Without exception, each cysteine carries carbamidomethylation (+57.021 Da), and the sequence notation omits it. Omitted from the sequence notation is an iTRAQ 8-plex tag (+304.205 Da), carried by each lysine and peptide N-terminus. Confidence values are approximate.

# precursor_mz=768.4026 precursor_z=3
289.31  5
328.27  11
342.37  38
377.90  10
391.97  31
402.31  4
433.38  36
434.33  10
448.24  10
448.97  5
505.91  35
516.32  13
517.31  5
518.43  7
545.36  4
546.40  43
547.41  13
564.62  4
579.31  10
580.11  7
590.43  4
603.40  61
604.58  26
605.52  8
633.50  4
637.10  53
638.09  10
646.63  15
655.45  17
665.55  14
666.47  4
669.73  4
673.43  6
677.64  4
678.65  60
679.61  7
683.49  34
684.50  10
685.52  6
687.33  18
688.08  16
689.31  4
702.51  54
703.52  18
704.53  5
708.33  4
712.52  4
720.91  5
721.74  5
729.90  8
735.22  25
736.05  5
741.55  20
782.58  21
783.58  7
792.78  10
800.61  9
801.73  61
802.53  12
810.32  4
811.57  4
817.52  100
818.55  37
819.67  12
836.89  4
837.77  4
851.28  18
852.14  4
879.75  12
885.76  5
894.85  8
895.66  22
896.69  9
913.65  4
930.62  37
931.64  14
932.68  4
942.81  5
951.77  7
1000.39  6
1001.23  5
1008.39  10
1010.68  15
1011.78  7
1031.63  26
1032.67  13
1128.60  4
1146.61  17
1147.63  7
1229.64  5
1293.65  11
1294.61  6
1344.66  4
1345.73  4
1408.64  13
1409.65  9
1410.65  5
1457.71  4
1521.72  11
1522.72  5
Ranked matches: {"QIHVIDM[Oxidation]DTIDVSNLNR": "near certain"}
Formula: C90[13C]7H163N28[15N]O33S; Calculated mass: 2302.1894 Da; Explained intensity: 77%; Backbone bonds with an ion: 15 of 16; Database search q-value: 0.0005; Protein: NEDD8-activating enzyme E1 catalytic subunit (Uba3, Q99MI7); Position in protein: 95-111; Observed mass: 2302.186 Da
Peak identities: 289.31 (y2); 342.37 (b3(2+)); 391.97 (b4(2+)); 402.31 (y3); 433.38 (b1); 434.33 (b1+i); 505.91 (b6(2+)); 516.32 (y4 or y9(2+)); 518.43 (a2); 546.40 (b2); 547.41 (b2+i); 579.31 (b7(2+)); 603.40 (y5); 604.58 (y5+i); 637.10 (b8(2+)); 655.45 (a3); 665.55 (b3-18); 678.65 (b9-18(2+)); 683.49 (b3); 687.33 (b9(2+)); 702.51 (y6); 703.52 (y6+i); 735.22 (b10-18(2+)); 782.58 (b4); 783.58 (b4+i); 801.73 (b11(2+)); 817.52 (y7); 818.55 (y7+i); 851.28 (b12(2+)); 879.75 (y15(2+)); 894.85 (b13(2+)); 895.66 (b5); 896.69 (b5+i); 930.62 (y8); 931.64 (y8+i); 951.77 (b14(2+)); 1008.39 (b15(2+)); 1010.68 (b6); 1011.78 (b6+i); 1031.63 (y9); 1032.67 (y9+i); 1146.61 (y10); 1147.63 (y10+i); 1293.65 (y11); 1294.61 (y11+i); 1408.64 (y12); 1409.65 (y12+i); 1521.72 (y13); 1522.72 (y13+i)

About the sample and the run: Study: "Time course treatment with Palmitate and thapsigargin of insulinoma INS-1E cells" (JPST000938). Sampled organism(s): Rattus rattus. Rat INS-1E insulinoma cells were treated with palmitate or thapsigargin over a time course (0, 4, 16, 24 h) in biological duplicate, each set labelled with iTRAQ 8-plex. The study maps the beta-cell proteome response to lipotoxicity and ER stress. Sample details: material: INS-1E insulinoma cells; strain: INS-1E. The peptides result from digestion with trypsin. Fragmentation: CID; instrument: LTQ Orbitrap Velos. Fragment masses are of low resolution, good to about 0.5 m/z.